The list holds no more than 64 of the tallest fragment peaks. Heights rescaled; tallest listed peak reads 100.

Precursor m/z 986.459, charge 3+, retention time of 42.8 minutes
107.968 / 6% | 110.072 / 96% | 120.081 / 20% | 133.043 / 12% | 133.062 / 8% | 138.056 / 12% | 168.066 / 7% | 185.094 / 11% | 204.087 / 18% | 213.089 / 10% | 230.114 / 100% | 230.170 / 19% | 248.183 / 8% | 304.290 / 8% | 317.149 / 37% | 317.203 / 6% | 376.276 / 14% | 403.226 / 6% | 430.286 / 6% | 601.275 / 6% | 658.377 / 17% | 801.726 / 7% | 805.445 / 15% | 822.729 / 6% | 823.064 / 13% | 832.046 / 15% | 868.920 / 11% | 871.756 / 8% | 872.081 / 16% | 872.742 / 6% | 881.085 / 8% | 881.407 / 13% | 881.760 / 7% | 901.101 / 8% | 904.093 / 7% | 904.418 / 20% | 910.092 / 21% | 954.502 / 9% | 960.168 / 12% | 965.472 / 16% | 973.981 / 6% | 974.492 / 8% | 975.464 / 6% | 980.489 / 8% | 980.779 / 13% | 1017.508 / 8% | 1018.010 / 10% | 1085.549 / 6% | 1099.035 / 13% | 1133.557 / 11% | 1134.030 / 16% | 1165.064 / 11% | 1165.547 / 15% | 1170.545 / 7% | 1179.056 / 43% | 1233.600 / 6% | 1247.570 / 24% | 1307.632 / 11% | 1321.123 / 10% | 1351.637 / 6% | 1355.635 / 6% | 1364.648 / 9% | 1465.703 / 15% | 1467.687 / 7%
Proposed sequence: [TMT6plex]-SLNNFC[Carbamidomethyl]SQIGDDRPISYC[Carbamidomethyl]HFSPN [0.99]
Modifications: a TMT 6/10/11-plex tag on the N-terminus, carbamidomethylation on C6 and carbamidomethylation on C18 | Molecular formula: C124[13C]4H190N35[15N]O41S2 | Calculated monoisotopic mass: 2956.3435 Da | Share of listed intensity explained: 60% | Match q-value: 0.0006 | Source protein: U4/U6 small nuclear ribonucleoprotein Prp4 (Prpf4, D4A7J8) | Protein positions: 219-241 | Neutral mass: 2956.355 Da | Cleavage: one end was not made by the enzyme | Order not shown by the fragments: S7-D11, D12-R13, P14-I15
Ion assignments:
110.072: imm H
120.081: imm F
133.043: imm C(cam)
133.062: y1
185.094: int. SP
213.089: y2-NH3
230.114: y2
230.170: tag ion
317.149: y3
317.203: b1
430.286: b2
601.275: y5
658.377: b4
805.445: b5
868.920: b13^2
965.472: b6
973.981: b15^2
980.779: parent-NH3^3
1017.508: b16^2
1018.010: b16^2 iso1
1099.035: b17^2
1170.545: b18-NH3^2
1179.056: b18^2
1247.570: b19^2
1321.123: b20^2
1355.635: b21-H2O^2
1364.648: b21^2
1465.703: b11

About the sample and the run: The sample under study is from Rattus norvegicus. Recorded for this sample: material: adenohypophysis; multiplexed conditions: negative control and GnRH (gonadorelin) treated. Digestion of the proteins employed trypsin. Mass spectrometer: Q Exactive HF. Fragmentation method: HCD.